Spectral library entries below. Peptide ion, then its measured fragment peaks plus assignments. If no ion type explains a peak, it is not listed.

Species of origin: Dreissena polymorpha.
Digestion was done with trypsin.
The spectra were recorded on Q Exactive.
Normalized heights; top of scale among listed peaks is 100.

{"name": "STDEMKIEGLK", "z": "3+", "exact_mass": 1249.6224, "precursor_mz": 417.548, "mz_array": [104.053, 129.102, 130.086, 147.113, 161.092, 189.087, 317.218, 428.248, 446.261, 559.348], "intensity_array": [23, 100, 35, 53, 24, 16, 32, 16, 37, 17], "annotation": ["immonium M", "y1-H2O", "y1-NH3", "y1", "a2", "b2", "y3", "y4-H2O", "y4", "y5"]}
Estimated probability: 99%

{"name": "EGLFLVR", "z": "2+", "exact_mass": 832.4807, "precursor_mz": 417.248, "mz_array": [72.081, 84.045, 86.097, 102.055, 120.081, 158.092, 159.076, 169.061, 175.119, 185.164, 187.071, 213.161, 233.165, 257.160, 261.159, 267.672, 274.187, 282.144, 300.153, 370.243, 387.271, 429.213, 517.314, 534.339, 647.420, 704.443], "intensity_array": [2, 6, 86, 8, 100, 2, 2, 11, 37, 2, 10, 1, 15, 8, 7, 2, 42, 5, 1, 4, 56, 4, 2, 50, 5, 5], "annotation": ["immonium V", "immonium E-H2O", "immonium L/I", "a1", "immonium F", "y1-NH3", "a2", "b2-H2O", "y1", "int(LV-CO)", "b2", "int(LV)", "int(LF-CO)", "y2-NH3", "int(LF)", "y4++", "y2", "b3-H2O", "b3", "y3-NH3", "y3", "b4-H2O", "y4-NH3", "y4", "y5", "y6"]}
Estimated probability: 99%